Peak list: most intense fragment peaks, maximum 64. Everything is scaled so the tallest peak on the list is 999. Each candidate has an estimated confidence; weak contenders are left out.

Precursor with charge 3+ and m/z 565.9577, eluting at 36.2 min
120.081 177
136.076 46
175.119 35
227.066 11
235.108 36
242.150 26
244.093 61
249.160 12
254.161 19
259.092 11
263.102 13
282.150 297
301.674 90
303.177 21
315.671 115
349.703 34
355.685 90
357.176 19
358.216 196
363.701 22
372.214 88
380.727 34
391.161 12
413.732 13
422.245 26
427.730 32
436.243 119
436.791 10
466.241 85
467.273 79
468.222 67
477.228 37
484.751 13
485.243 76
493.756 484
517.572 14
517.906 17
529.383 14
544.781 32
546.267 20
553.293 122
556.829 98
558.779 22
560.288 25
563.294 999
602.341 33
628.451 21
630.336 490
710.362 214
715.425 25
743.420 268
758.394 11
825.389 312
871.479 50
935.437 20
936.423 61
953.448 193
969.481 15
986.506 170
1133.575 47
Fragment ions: 120.081 F immonium, 136.076 Y immonium, 175.119 y1, 235.108 internal DF-CO, 242.150 internal LQ, 244.093 internal QD, 254.161 b2, 263.102 internal DF, 282.150 y4²⁺, 303.177 y2, 315.671 b5²⁺, 355.685 y5²⁺, 357.176 internal LQD, 363.701 b6-NH3²⁺, 372.214 b6²⁺, 391.161 internal QDF, 427.730 b7-NH3²⁺, 436.243 b7²⁺, 466.241 y3, 467.273 b4, 468.222 y7-H2O²⁺, 477.228 y7²⁺, 484.751 b8-H2O²⁺, 485.243 b8-NH3²⁺, 493.756 b8²⁺, 546.267 y4-NH3, 558.779 b9-NH3²⁺, 560.288 precursor-NH3³⁺, 563.294 y4, 602.341 a5, 630.336 b5, 710.362 y5, 715.425 a6, 743.420 b6, 825.389 y6, 871.479 b7, 935.437 y7-H2O, 936.423 y7-NH3, 953.448 y7, 969.481 b8-NH3, 986.506 b8, 1133.575 b9
ID: PRVNYLQDFPYQR (99%)
PTMs: none; Elemental formula: C78H114N22O21; Theoretical neutral mass: 1694.8529 Da; Precursor error: -1.0 ppm; Cleavages seen: 10 of 12; Observed mass: 1694.851 Da; Residues whose order the peaks leave open: P1-R2, V3-N4

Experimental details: Sample conditions: run type: standard. Spectra were acquired by HCD fragmentation. The peptides are synthetic standards.